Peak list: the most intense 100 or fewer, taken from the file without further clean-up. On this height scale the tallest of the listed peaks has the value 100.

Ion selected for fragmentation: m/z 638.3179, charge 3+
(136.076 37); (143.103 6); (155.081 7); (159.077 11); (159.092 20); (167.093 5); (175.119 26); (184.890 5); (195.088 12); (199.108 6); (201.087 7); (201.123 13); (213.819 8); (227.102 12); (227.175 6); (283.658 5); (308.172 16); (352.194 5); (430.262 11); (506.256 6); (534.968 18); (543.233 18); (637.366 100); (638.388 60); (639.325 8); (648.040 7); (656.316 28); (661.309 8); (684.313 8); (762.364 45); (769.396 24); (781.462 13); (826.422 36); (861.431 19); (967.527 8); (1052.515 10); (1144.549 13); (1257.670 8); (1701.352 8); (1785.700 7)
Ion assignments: y1 175.119, y5 661.309, y6 762.364, y7 861.431, y10 1144.549, b4 543.233, b5 656.316, b6 769.396, b7 826.422, b9 1052.515, a1 167.093, internal GP 155.081, internal PE-CO 199.108, internal VT 201.123, internal PE 227.102, internal IL 227.175, Y immonium 136.076
Hits: {"H(cam)GQYILGPEVTELEDR": "55%", "(cam)-HGQYILGPEVTELEDR": "15%", "another sequence or form": "30%"}
Positional isomers that this scan does not fully resolve.
Precursor neutral mass: 1911.932 Da

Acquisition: Sample from Pseudomonas aeruginosa BWHPSA046. The proteins underwent trypsin digestion. Which instrument? Q Exactive Plus. Peaks come from MaxQuant's processed lists, in which most multiply charged fragments are given as 1+.